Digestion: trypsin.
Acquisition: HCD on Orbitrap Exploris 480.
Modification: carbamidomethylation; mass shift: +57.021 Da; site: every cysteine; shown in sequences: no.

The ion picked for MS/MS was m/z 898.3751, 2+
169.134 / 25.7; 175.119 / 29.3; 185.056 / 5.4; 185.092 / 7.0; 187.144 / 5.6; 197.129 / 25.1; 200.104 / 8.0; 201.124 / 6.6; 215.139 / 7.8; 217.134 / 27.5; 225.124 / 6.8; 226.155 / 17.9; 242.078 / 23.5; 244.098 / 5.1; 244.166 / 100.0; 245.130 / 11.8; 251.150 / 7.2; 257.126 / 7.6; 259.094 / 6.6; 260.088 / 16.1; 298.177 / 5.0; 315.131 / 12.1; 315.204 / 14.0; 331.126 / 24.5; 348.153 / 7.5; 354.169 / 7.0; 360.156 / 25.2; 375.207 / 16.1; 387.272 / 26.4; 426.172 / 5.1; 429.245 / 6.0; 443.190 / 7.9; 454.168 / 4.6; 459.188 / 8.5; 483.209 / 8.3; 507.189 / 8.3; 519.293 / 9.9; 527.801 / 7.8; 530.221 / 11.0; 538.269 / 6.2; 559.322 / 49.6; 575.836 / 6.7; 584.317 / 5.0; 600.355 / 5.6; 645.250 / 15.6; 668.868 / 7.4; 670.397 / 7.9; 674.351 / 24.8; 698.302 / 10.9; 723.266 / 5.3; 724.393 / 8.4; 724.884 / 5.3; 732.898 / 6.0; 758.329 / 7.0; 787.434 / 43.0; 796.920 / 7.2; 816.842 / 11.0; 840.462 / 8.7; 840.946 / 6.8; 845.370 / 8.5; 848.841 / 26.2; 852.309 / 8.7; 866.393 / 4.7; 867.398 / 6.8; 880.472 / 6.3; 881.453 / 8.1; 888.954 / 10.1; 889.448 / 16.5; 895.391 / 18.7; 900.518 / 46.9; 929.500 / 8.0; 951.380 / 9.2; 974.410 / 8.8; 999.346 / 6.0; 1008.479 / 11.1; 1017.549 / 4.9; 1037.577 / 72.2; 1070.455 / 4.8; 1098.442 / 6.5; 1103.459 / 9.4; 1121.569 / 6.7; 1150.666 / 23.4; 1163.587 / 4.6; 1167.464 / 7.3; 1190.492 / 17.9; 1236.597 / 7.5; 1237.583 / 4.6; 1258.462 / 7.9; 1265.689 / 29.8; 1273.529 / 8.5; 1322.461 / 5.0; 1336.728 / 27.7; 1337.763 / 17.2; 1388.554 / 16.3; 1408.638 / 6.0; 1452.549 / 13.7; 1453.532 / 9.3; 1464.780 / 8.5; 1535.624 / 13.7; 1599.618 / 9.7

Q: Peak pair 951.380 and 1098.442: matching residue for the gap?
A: Here the gap is 147.062, a match for phenylalanine (F) with its residue mass of 147.068.

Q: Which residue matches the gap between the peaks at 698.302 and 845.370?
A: The residue mass of phenylalanine (F) is 147.068, which matches the gap of 147.068.

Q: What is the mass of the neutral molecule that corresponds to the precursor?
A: Neutral mass: 1794.736 Da; formula: (m/z − 1.00728) × 2.

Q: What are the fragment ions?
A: 244.166 (y2 +PK); 375.207 (y3 +M); 538.269 (y4 +Y); 698.302 (y5 +C); 845.370 (y6 +F); 974.410 (y7 +E); 1103.459 (y8 +E); 1190.492 (y9 +S); 1452.549 (y11 +DM[Oxidation]); 1599.618 (y12 +F); 848.841 (y13++ +P); 197.129 (b2 +VP); 951.380 (b8); 1098.442 (b9 +F); 226.155 (y2-H2O); 1273.529 (y10-CH4SO); 1388.554 (y11-CH4SO); 1535.624 (y12-CH4SO); 816.842 (y13-CH4SO++); 169.134 (a2); 1070.455 (a9); 360.156 (PFD internal); 507.189 (PFDM[Oxidation] internal); 723.266 (PFDM[Oxidation]SE internal)

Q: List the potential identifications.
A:
#1 VPFDM[Oxidation]SEEFCYMPK: 99%
Probable co-eluting peptide: DSGAQADIHLLDGDLVR [z=2] - 175.119 (y1); 260.088 (b3); 331.126 (b4); 387.272 (y3); 459.188 (b5); 530.221 (b6); 559.322 (y5); 645.250 (b7); 674.351 (y6); 758.329 (b8); 787.434 (y7); 895.391 (b9); 900.518 (y8); 1008.479 (b10); 1037.577 (y9); 1150.666 (y10); 1265.689 (y11); 1336.728 (y12); 1408.638 (b14); 1464.780 (y13)